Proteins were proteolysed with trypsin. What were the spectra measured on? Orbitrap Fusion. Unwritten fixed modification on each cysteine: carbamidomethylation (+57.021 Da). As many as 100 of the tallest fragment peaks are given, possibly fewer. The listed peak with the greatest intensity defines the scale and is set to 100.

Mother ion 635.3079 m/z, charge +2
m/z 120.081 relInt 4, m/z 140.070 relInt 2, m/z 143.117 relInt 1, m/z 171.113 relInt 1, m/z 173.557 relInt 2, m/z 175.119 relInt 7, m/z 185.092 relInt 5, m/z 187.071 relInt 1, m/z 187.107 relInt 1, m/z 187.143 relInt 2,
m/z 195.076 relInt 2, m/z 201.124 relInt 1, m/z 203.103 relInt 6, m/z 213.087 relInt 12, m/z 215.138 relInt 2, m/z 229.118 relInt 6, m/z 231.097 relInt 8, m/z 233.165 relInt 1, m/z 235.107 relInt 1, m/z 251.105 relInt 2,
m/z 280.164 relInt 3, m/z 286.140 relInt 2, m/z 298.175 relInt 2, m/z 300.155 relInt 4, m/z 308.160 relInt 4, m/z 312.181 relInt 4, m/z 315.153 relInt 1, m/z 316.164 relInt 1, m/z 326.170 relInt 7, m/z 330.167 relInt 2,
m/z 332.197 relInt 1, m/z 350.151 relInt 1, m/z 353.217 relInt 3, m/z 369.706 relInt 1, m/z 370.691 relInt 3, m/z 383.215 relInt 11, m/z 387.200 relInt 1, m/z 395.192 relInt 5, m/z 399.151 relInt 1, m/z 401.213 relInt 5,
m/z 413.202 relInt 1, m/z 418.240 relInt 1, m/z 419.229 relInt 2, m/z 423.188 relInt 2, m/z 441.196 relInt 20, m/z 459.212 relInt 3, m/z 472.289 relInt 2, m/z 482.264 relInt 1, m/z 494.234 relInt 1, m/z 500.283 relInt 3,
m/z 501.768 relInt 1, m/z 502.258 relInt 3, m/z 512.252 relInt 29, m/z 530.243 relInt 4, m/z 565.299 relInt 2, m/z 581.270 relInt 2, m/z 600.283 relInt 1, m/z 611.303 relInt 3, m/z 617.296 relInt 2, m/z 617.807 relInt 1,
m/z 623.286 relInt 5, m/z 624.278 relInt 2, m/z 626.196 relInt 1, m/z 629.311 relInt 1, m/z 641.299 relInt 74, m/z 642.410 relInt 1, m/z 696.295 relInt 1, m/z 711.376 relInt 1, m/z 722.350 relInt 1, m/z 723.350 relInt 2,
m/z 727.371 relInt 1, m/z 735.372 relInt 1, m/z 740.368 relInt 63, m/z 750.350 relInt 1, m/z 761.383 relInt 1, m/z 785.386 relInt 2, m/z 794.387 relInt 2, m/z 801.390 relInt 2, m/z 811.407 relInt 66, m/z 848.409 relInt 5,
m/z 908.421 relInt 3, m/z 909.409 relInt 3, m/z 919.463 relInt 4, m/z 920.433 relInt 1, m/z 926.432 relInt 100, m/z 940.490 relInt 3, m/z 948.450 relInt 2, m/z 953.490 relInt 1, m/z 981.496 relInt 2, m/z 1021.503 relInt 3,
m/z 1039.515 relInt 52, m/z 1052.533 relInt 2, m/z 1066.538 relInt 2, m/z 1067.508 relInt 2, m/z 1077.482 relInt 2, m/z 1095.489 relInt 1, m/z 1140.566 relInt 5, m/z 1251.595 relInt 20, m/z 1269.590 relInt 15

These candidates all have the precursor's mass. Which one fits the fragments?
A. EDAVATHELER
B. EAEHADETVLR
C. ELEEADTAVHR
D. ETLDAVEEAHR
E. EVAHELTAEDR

D. Matched b and y ions stand at 3 for A, 4 for B, 4 for C, 16 for D and 5 for E.

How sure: confident, 99%
Fragment matches:
m/z 143.117: int(AV-28)
m/z 171.113: int(AV)
m/z 175.119: y1
m/z 187.071: int(DA)
m/z 187.143: int(TL-28)
m/z 201.124: int(LD-28)
m/z 203.103: a2
m/z 213.087: b2-18
m/z 215.138: int(TL)
m/z 229.118: int(LD)
m/z 231.097: b2
m/z 286.140: int(DAV)
m/z 300.155: int(LDA)
m/z 312.181: y2
m/z 326.170: b3-18
m/z 330.167: int(TLD)
m/z 370.691: y6^2
m/z 383.215: y3
m/z 441.196: b4-18
m/z 459.212: b4
m/z 512.252: y4
m/z 530.243: b5
m/z 611.303: b6-18
m/z 623.286: y5-18
m/z 624.278: y5-17
m/z 629.311: b6
m/z 641.299: y5
m/z 722.350: y6-18
m/z 723.350: y6-17
m/z 740.368: y6
m/z 794.387: y7-17
m/z 811.407: y7
m/z 908.421: y8-18
m/z 909.409: y8-17
m/z 926.432: y8
m/z 1021.503: y9-18
m/z 1039.515: y9
m/z 1077.482: b10-18
m/z 1095.489: b10
m/z 1140.566: y10